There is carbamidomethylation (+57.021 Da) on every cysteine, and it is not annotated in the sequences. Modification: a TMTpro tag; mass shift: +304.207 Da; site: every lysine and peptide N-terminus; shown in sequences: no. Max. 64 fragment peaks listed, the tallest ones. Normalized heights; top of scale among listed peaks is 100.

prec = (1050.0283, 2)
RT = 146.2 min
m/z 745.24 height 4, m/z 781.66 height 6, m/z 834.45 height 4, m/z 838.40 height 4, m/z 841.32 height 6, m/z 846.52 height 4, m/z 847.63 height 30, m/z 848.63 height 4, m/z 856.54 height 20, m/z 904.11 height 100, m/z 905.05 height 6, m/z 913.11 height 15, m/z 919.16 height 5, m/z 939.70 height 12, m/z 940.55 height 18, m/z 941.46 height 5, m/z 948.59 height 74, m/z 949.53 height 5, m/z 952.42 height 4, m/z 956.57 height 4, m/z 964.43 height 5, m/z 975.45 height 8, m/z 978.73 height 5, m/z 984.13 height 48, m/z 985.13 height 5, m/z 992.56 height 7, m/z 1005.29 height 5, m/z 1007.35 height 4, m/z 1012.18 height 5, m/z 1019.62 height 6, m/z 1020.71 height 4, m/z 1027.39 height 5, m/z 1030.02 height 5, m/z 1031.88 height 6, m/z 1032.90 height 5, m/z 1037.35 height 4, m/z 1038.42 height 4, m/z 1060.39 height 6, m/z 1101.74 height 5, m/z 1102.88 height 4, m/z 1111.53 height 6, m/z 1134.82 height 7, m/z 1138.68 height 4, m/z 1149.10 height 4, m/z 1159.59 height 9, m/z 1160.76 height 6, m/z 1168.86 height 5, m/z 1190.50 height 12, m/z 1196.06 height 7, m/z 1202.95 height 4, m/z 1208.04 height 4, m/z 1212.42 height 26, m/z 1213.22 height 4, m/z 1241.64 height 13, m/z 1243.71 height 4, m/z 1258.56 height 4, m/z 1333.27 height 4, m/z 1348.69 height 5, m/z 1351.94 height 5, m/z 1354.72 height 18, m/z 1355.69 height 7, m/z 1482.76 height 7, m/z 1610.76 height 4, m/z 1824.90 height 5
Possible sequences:
#1 VCNYVN[Deamidated]WIQQTIAAN, probability 0.90
Modifications: deamidation on N6 | Elemental formula: C87[13C]7H144N22[15N]2O28S | Calculated monoisotopic mass: 2098.0478 Da | Mass error: -2.7 ppm | Explained intensity: 15% | Cleavages seen: 6 of 14 | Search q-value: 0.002 | Species: Sus scrofa | Measured neutral mass: 2098.042 Da | Residues the ladder does not order: V1-V5, N6-W7, T11-I12, A13-N15
Marked peaks: 1159.59 is y10; 940.55 is b5; 1241.64 is b7; 1354.72 is b8; 1482.76 is b9; 1610.76 is b10; 1824.90 is b12; 1038.42 is b6-NH3; 941.46 is b5 M+1; 1160.76 is y10 M+1; 1355.69 is b8 M+1

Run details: Species: Homo sapiens. Sample details: strain: HEK293A; material: cells; extract: streptavidin pulldown of biotinylated proteins; multiplexed conditions: Galphaq(Q209L)-TurboID, Galphaq(wild type)-TurboID, TurboID-CaaX control. Digested with trypsin. Instrument and fragmentation method: Orbitrap Fusion, CID. Expect fragment mass errors of up to 0.5 m/z.